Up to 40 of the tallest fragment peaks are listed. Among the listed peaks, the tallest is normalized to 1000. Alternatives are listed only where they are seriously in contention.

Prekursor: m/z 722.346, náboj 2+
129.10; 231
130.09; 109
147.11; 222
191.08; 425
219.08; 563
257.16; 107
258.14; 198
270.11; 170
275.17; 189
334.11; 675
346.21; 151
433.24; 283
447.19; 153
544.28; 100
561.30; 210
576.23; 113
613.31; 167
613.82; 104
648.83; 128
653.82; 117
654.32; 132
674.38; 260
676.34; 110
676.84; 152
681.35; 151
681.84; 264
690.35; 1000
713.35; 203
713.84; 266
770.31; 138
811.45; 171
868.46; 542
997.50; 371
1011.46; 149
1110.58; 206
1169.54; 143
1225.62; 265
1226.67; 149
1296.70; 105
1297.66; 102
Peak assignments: 147.11 is y1 +K, 275.17 is y2 +Q, 346.21 is y3 +A, 433.24 is y4 +S, 561.30 is y5 +Q, 674.38 is y6 +L, 811.45 is y7 +H, 868.46 is y8 +G, 997.50 is y9 +E, 1110.58 is y10 +L, 1225.62 is y11 +D, 613.31 is y11 2+, 648.83 is y12 2+ +A, 219.08 is b2 +M[Oxidation]A, 334.11 is b3 +D, 447.19 is b4 +L, 576.23 is b5 +E, 770.31 is b7 +GH, 1011.46 is b9 +LQ, 129.10 is y1-H2O, 130.09 is y1-NH3, 257.16 is y2-H2O, 258.14 is y2-NH3, 544.28 is y5-NH3, 270.11 is b3-CH4SO, 191.08 is a2, 690.35 is p-CH4SO 2+, 713.35 is p-H2O 2+, 713.84 is p-NH3 2+
Potential peptides:
* M[Oxidation]ADLEGHLQSAQK	0.99
Elemental formula: C59H98N18O22S
Cleavages seen: 12 of 12
From protein: Golgin subfamily A member 3 (GOLGA3, Q08378)
Location: 915-927
Organism: Homo sapiens

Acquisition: The sample material stems from Homo sapiens. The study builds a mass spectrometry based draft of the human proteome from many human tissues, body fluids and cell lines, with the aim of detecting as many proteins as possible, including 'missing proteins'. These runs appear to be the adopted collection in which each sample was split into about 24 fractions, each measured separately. Note that fragmentation was by HCD.